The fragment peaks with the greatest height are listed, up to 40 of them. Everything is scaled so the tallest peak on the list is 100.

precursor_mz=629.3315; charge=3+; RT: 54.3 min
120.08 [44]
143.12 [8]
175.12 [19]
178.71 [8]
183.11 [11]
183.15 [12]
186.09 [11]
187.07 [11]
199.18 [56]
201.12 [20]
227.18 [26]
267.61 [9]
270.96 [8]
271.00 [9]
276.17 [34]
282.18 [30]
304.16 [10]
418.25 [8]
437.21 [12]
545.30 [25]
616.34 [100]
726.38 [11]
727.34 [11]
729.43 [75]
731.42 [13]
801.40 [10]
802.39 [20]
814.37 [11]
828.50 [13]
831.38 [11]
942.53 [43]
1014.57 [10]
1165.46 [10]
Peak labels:
| m/z | ion |
|---|---|
| 175.12 | y1 |
| 304.16 | y2 |
| 545.30 | y4 |
| 616.34 | y5 |
| 729.43 | y6 |
| 828.50 | y7 |
| 942.53 | y8 |
| 201.12 | b2 |
| 183.11 | b2-H2O |
| 282.18 | b3-H2O |
| 186.09 | internal AN |
| 187.07 | internal GE |
Proposed peptides:
#1 ISVMGGEQAANVLAQIT[Formyl]R (prob. 35%)
#2 anything else (prob. 65%)
Measured neutral mass: 1884.973 Da

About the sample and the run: Species listed for the study: Legionella pneumophila subsp. pneumophila and Legionella pneumophila subsp. pneumophila str. Philadelphia 1. Sample details: strain: Philadelphia 1 (ATCC 33152); extract: StrepXT affinity purification, SDS-PAGE gel band. The peptides result from digestion with trypsin. Spectra from Orbitrap Exploris 240.